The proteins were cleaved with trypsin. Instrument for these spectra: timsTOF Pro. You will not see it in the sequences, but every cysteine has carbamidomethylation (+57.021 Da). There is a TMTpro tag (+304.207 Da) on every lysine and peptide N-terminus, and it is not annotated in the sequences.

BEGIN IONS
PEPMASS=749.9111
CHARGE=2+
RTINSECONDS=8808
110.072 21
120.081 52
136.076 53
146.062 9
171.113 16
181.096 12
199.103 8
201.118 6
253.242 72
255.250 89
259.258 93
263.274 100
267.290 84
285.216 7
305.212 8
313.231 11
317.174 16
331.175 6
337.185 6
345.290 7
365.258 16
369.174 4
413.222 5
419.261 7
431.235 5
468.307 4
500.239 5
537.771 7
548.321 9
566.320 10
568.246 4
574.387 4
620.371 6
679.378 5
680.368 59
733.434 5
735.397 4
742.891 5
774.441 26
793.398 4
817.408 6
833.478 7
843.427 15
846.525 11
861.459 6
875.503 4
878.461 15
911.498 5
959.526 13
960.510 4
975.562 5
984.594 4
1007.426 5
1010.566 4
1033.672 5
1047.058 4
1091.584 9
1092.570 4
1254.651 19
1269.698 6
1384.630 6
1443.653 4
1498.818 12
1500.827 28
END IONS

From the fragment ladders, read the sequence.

Precursor (2+) at m/z 749.9111: neutral mass 1497.808 Da.

In the b series, reading runs from the N-terminus and begins at a proton (1.007):
b1 419.261: +418.254 = N with the terminal +304.21
b2 566.320: +147.059 = F
b3 680.368: +114.048 = N
b5 878.461: +198.093 = possibly P + T (order not shown)
b7 1091.584: +213.123 = possibly G + R, or N + V (order not shown)
b8 1254.651: +163.067 = Y
The last b ion falls 226.15 short of MH+ minus water, which corresponds to possibly L/I + L/I

Together the steps give NFN<198.093><213.123>Y<226.15>, with each open stretch written as its mass.

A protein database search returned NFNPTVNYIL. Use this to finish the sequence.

The gap of 198.093 is PT, calculated 198.100.
The gap of 213.123 is VN, calculated 213.111.
The gap of 226.15 is IL, calculated 226.168.
Calculated mass 1497.815 Da; observed 1497.808 Da.

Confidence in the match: 0.98
Assignments: 120.081 -> imm F; 136.076 -> imm Y; 305.212 -> intact tag; 419.261 -> b1; 548.321 -> b2-H2O; 566.320 -> b2; 680.368 -> b3; 861.459 -> b5-NH3; 878.461 -> b5; 959.526 -> b6-H2O; 960.510 -> b6-NH3; 1091.584 -> b7; 1254.651 -> b8; 1498.818 -> p